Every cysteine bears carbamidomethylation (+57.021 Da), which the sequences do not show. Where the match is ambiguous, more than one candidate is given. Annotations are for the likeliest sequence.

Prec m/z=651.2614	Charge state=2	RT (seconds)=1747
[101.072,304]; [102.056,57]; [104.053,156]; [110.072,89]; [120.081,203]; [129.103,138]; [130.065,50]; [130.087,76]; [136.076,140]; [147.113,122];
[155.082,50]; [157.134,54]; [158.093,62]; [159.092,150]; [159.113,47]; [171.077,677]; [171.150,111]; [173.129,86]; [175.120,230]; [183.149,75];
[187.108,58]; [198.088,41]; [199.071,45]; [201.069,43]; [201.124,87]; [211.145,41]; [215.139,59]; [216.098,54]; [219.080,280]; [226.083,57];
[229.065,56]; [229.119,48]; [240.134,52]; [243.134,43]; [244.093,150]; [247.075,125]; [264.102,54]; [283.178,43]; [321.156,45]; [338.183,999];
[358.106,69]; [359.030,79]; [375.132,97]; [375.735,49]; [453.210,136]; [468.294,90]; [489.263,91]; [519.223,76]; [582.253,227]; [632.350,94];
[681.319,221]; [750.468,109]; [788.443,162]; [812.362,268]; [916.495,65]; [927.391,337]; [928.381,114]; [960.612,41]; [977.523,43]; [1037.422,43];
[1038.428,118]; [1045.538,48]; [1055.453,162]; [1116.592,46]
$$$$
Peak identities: 175.120 -> y(1) +R; 338.183 -> y(2) +Y; 453.210 -> y(3) +D; 582.253 -> y(4) +E; 681.319 -> y(5) +V; 812.362 -> y(6) +M; 927.391 -> y(7) +D; 1055.453 -> y(8) +Q; 247.075 -> b(2) +N(+0.98)M; 375.132 -> b(3) +Q; 158.093 -> y(1)-NH3; 321.156 -> y(2)-NH3; 1038.428 -> y(8)-NH3; 519.223 -> y(8)-H2O(2+); 229.065 -> b(2)-H2O; 358.106 -> b(3)-NH3; 219.080 -> a(2); 201.124 -> VE-CO internal; 216.098 -> QD-CO internal; 229.119 -> VE internal; 244.093 -> QD internal; 101.072 -> Q immonium; 102.056 -> E immonium; 104.053 -> M immonium; 136.076 -> Y immonium
Assignment: N(+0.98)MQDMVEDYR
Confidence: 95%
PTMs: deamidation on N1 | Formula: C52H80N14O21S2 | Error: +1.4 ppm | Matched intensity: 56% | Bonds covered: 8 of 9 | Protein's organism: Homo sapiens | Measured neutral mass: 1300.508 Da

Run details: Organism(s): Toxoplasma gondii RH. Protease used: trypsin. Instrument used: Q Exactive HF. Fragmentation used: HCD.